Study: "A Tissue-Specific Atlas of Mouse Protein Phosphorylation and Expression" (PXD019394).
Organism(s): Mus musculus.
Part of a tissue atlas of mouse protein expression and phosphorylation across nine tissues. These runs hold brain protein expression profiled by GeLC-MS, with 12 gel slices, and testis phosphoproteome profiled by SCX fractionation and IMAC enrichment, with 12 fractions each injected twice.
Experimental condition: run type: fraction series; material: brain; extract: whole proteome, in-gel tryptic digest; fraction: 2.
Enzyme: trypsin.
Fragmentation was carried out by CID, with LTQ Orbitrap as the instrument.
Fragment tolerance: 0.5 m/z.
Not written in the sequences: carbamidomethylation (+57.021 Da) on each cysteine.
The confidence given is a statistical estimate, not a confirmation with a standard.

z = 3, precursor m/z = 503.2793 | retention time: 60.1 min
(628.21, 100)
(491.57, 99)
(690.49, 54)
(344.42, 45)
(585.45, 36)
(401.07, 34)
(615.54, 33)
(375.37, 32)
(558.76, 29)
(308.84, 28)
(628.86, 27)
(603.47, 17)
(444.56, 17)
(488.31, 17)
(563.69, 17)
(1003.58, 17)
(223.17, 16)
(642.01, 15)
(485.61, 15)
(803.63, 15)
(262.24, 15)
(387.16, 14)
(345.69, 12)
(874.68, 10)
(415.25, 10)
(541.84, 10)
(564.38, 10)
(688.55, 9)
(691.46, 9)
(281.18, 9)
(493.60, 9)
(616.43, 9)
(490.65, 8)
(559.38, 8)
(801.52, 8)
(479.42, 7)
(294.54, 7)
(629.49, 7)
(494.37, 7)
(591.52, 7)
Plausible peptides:
  QPLSAHALSDLLSR	almost certain, 99%
Mods: none | Chemical formula: C65H110N20O21 | Monoisotopic mass: 1506.8154 Da | Precursor error: +0.4 ppm | Matched intensity: 42% | Bonds covered: 10 of 13 | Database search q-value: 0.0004 | Source protein: Protein furry homolog (Fry, E9Q8I9) | Residues the ladder does not order: Q1-P2, A5-H6, S13-R14
Annotation:
(628.21, 100) (unknown)
(491.57, 99) (unknown)
(690.49, 54) (y6)
(344.42, 45) (b7-H2O(2+))
(585.45, 36) (y11(2+))
(401.07, 34) (b8-H2O(2+))
(615.54, 33) (unknown)
(375.37, 32) (y3)
(558.76, 29) (unknown)
(308.84, 28) (unknown)
(628.86, 27) (unknown)
(603.47, 17) (y5)
(444.56, 17) (b9-H2O(2+))
(488.31, 17) (y4)
(563.69, 17) (unknown)
(1003.58, 17) (b10-NH3)
(223.17, 16) (unknown)
(642.01, 15) (y12(2+))
(485.61, 15) (unknown)
(803.63, 15) (y7)
(262.24, 15) (y2)
(387.16, 14) (unknown)
(345.69, 12) (unknown)
(874.68, 10) (y8)
(415.25, 10) (unknown)
(541.84, 10) (y10(2+))
(564.38, 10) (unknown)
(688.55, 9) (unknown)
(691.46, 9) (y6 isotope)
(281.18, 9) (unknown)
(493.60, 9) (unknown)
(616.43, 9) (unknown)
(490.65, 8) (unknown)
(559.38, 8) (unknown)
(801.52, 8) (b8-NH3)
(479.42, 7) (b5-H2O)
(294.54, 7) (unknown)
(629.49, 7) (unknown)
(494.37, 7) (unknown)
(591.52, 7) (unknown)